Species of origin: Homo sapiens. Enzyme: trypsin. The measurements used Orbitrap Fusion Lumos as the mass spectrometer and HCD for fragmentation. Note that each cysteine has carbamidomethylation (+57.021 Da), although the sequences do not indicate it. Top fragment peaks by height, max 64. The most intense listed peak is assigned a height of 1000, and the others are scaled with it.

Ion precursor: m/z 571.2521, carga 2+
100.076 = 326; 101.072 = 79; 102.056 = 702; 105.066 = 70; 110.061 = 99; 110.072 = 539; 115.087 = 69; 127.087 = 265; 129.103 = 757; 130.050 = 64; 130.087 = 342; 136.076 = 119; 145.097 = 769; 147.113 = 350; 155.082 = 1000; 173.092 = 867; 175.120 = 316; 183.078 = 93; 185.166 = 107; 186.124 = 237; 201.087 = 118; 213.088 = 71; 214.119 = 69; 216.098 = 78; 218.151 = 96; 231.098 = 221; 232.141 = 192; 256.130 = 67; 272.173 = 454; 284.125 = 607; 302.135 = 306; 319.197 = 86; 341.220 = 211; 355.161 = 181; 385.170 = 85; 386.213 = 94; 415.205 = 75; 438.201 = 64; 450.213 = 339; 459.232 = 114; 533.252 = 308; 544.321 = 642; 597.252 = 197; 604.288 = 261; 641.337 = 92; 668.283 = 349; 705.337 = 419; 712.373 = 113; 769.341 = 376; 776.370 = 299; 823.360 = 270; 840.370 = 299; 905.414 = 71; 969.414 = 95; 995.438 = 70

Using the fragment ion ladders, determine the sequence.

Precursor neutral mass is 1140.490 Da (m/z 571.2521, charge state 2+).

From the C-terminus, the y series, with water plus one proton (19.018) as its origin:
y1 175.120: +156.102 = R
y2 232.141: +57.021 = G
y4 450.213: +218.072 = possibly A + M(+15.99), or M + S
y5 597.252: +147.039 = M(+15.99)
y6 668.283: +71.031 = A
y7 769.341: +101.058 = T
y8 840.370: +71.029 = A
y9 969.414: +129.044 = E
Last y ion to whole peptide (MH+): 172.08 = possibly A + T

b ladder (N-terminus first), start = proton (1.007):
b2 173.092: +172.085 = possibly A + T
b3 302.135: +129.043 = E

Combined: <gap 172.085>EATAM[+15.9949]<gap 218.072>GR. These steps give only the mass of each gap.

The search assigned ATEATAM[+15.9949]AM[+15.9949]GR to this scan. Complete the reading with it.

172.085: AT, 172.085 by calculation
218.072: AM[+15.9949], 218.073 by calculation
Whole peptide: calculated 1140.490 Da, measured 1140.490.

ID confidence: 0.99
Assigned peaks:
* 102.06 = imm. E
* 145.10 = a2
* 155.08 = b2-18
* 173.09 = b2
* 175.12 = y1
* 183.08 = internal EA-18
* 201.09 = internal EA
* 213.09 = internal TE-18
* 231.10 = internal TE
* 232.14 = y2
* 284.13 = b3-18
* 302.14 = b3
* 355.16 = b4-18
* 385.17 = y7^2
* 386.21 = y4-64
* 450.21 = y4
* 533.25 = y5-64
* 597.25 = y5
* 604.29 = y6-64
* 668.28 = y6
* 705.34 = y7-64
* 769.34 = y7
* 776.37 = y8-64
* 840.37 = y8
* 905.41 = y9-64
* 969.41 = y9